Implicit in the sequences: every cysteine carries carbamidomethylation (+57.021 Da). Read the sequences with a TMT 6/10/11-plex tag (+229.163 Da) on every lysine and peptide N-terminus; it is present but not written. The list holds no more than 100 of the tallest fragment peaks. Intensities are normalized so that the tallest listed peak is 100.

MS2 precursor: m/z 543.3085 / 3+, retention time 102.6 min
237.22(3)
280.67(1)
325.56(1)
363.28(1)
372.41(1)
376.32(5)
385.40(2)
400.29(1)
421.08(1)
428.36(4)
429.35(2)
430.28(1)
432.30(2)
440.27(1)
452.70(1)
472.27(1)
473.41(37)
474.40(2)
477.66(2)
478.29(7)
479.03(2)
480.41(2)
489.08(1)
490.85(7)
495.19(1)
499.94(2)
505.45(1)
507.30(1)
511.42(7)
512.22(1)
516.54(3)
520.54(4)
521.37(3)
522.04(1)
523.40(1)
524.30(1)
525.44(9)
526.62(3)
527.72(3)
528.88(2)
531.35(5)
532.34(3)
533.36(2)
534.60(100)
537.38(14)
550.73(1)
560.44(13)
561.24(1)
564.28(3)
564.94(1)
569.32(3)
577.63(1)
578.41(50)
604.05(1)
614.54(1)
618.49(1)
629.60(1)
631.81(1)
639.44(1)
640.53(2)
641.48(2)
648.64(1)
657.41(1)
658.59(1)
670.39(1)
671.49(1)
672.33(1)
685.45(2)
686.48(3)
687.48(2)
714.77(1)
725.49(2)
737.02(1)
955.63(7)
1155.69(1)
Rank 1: MAPPVDDLSPK
Estimated confidence: 99%
Share of listed intensity explained: 69%; Bonds covered: 6 of 10; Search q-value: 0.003; From protein: PHD finger protein 3 (PHF3, Q92576); Location: 1125-1135; Protein's organism: Homo sapiens; Measured neutral mass: 1626.904 Da; Residues the ladder does not order: M1-A2, P3-V5
What each peak is:
237.22  y_2^2+
376.32  y_1
432.30  b_2
473.41  y_2
474.40  y_2 isotope
478.29  b_7^2+
511.42  b_3-H2O
534.60  b_8^2+
537.38  precursor-H2O^3+
560.44  y_3
561.24  y_3 isotope
569.32  b_9-H2O^2+
578.41  b_9^2+
725.49  b_5
955.63  b_7

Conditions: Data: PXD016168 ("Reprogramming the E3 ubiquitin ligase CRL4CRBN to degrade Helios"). Material from Homo sapiens was analysed. Digestion of the proteins employed trypsin. For these measurements the instrument was Orbitrap Fusion Lumos and fragmentation was done by CID. Fragment m/z values are accurate only to about 0.5.